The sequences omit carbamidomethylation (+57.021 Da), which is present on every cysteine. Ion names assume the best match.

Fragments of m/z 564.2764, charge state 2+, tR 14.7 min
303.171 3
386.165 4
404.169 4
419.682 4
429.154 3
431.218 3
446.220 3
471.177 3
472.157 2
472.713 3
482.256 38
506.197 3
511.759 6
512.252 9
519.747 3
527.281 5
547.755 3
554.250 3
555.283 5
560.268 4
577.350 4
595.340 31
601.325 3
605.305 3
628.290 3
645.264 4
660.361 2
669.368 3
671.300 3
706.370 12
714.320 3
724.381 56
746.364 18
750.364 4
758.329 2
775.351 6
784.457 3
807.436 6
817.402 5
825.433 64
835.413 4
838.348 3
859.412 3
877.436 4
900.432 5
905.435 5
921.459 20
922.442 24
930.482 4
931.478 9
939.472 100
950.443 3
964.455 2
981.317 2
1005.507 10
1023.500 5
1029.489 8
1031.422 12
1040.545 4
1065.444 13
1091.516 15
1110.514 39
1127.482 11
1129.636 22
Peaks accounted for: y4 = 482.256; y5 +I = 595.340; y6 +E = 724.381; y7 +T = 825.433; y8 +N = 939.472; b4 = 404.169; y6-H2O = 706.370; y8-H2O = 921.459; y8-NH3 = 922.442; y9-NH3 = 1023.500; y9-H2O 2+ = 511.759; y9-NH3 2+ = 512.252; b4-H2O = 386.165; b6-H2O = 628.290; b7-H2O = 775.351
Putative IDs:
1. STNTEIFTSK, probability 99%
Calculated monoisotopic mass: 1126.5506 Da; Precursor mass error: -11.0 ppm; Cleavages seen: 5 of 9; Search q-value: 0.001; Organism: Periconia digitata; Precursor neutral mass: 1126.538 Da; Termini: one end was not made by the enzyme

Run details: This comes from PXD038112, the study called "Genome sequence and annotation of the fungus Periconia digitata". The sample was prepared from Periconia digitata. Conditions of this sample: strain: Y3 (CNCM I-4278); material: mycelium. Protease used: trypsin. MS instrument: timsTOF Pro.